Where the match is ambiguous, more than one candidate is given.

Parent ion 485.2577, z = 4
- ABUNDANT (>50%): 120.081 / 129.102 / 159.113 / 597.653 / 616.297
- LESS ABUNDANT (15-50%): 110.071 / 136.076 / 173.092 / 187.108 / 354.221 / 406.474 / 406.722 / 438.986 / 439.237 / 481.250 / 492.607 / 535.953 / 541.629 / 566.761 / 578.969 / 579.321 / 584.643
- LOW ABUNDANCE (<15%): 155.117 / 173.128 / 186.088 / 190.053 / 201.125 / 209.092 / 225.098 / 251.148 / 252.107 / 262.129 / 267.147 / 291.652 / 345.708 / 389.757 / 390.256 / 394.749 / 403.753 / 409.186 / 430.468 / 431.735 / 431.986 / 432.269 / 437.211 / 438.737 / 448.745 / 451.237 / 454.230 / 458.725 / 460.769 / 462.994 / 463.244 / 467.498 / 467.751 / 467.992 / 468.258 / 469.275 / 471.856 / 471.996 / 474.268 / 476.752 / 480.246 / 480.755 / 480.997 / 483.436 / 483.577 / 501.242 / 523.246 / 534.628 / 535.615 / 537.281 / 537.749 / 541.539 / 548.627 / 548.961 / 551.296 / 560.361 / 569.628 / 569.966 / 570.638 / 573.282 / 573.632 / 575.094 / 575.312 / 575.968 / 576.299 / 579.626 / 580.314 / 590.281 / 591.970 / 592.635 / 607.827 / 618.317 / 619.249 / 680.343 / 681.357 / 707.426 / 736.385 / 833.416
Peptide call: FFRKKVMGNRRSDEPA, almost certain
PTMs: none; Formula: C84H136N28O23S; Calculated monoisotopic mass: 1937.0054 Da; Error: -1.9 ppm; Matched intensity: 41%; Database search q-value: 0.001; Species: Homo sapiens
Peaks accounted for: 120.08 imm F, 187.11 y_2, 267.15 a_2, 345.71 b_5-NH3 2+, 354.22 b_5 2+, 394.75 b_6-H2O 2+, 403.75 b_6 2+, 432.27 FRK internal, 460.77 b_7-NH3 2+, 469.28 b_7 2+, 474.27 b_11 3+, 480.76 precursor-H2O 4+, 481.00 precursor-NH3 4+, 481.25 precursor-NH3 4+ isotope, 501.24 y_9 2+, 541.63 b_13 3+, 548.63 y_14 3+, 548.96 y_14 3+ isotope, 566.76 y_10 2+, 584.64 b_14 3+, 597.65 y_15 3+, 616.30 y_11 2+, 680.34 y_12 2+, 707.43 b_5

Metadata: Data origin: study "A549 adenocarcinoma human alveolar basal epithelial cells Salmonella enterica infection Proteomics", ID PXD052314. The study's record names Escherichia coli and Homo sapiens. Recorded for this sample: strain: A549; material: cells. Undigested sample; no protease applied. Run on Orbitrap Exploris 480, fragmented with HCD.